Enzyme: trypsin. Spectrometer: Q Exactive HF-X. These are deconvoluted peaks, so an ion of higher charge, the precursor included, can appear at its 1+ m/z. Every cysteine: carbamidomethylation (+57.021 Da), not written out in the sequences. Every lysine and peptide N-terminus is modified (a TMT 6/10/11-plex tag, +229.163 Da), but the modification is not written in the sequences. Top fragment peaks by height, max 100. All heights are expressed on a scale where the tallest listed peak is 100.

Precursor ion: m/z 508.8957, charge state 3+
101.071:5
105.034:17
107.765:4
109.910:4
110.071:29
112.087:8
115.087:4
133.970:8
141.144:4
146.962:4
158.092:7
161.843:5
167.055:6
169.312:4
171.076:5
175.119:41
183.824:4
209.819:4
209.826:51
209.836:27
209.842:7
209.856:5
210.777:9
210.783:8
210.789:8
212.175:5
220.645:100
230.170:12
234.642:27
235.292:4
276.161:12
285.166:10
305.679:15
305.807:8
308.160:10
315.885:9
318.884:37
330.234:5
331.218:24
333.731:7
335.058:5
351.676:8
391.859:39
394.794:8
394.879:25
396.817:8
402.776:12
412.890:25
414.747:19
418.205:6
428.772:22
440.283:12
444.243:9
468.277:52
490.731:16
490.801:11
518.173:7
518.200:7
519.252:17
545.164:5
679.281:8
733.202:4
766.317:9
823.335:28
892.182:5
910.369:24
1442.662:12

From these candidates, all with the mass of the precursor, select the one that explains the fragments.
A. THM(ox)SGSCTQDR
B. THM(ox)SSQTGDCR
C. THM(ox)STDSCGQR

A, namely THM(ox)SGSCTQDR. Matched b and y fragment ions: 12 for A, 8 for B and 8 for C.

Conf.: confident
Annotated peaks: 101.071 = immonium Q | 110.071 = immonium H | 112.087 = immonium R-NH3 | 158.092 = y1-NH3 | 175.119 = y1 | 230.170 = whole tag | 234.642 = b2(2+) | 308.160 = b3(2+) | 331.218 = b1 | 351.676 = b4(2+) | 418.205 = y3 | 440.283 = a2 | 468.277 = b2 | 519.252 = y4 | 679.281 = y5 | 766.317 = y6 | 823.335 = y7 | 910.369 = y8